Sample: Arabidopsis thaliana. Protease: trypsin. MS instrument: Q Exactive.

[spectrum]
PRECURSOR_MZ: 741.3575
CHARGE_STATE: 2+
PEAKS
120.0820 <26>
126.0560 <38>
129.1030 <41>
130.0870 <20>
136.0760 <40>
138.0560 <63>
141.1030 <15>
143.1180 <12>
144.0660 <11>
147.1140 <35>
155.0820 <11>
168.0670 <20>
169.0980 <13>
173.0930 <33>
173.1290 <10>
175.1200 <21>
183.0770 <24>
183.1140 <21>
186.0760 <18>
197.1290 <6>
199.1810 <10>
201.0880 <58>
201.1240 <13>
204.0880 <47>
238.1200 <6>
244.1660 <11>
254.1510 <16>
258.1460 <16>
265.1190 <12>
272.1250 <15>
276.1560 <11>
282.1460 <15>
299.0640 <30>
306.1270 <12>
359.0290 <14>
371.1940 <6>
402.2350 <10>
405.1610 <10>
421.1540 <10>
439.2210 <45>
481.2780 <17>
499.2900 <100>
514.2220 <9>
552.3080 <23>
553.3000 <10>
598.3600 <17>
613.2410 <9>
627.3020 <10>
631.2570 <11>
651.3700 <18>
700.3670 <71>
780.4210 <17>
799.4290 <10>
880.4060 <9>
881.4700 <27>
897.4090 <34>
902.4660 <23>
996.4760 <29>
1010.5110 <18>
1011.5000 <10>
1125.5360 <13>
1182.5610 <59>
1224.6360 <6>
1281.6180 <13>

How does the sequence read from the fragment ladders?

Precursor: m/z 741.3575; charge: 2+; neutral mass: 1480.700 Da.

From a start of water plus a proton (19.018), the y ions read from the C-terminal end:
y1 147.1140: +128.0962 = K
y2 276.1560: +129.0420 = E
y3 439.2210: +163.0650 = Y
y4 552.3080: +113.0870 = L/I
y5 651.3700: +99.0620 = V
y6 780.4210: +129.0510 = E
y7 881.4700: +101.0490 = T
y8 1010.5110: +129.0410 = E
y9 1125.5360: +115.0250 = D
y10 1182.5610: +57.0250 = G
y11 1281.6180: +99.0570 = V
From the last y ion to the whole peptide (MH+): 200.09 = a gap (could be A + E, in either order)

Sequence with mass gaps: {200.09}VGDETEVLYEK. Leu and Ile weigh the same, so both are written L.

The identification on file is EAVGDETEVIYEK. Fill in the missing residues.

The gap of 200.09 is EA, calculated 200.080.
The whole peptide comes to 1480.693 Da, against 1480.700 measured.

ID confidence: secure
Fragment matches:
mz,ion
129.1030,y1-H2O
130.0870,y1-NH3
136.0760,imm. Y
147.1140,y1
173.0930,a2
183.0770,b2-H2O
201.0880,b2
258.1460,y2-H2O
272.1250,internal-VGD
276.1560,y2
282.1460,b3-H2O
439.2210,y3
552.3080,y4
651.3700,y5
780.4210,y6
881.4700,y7
1010.5110,y8
1125.5360,y9
1182.5610,y10
1281.6180,y11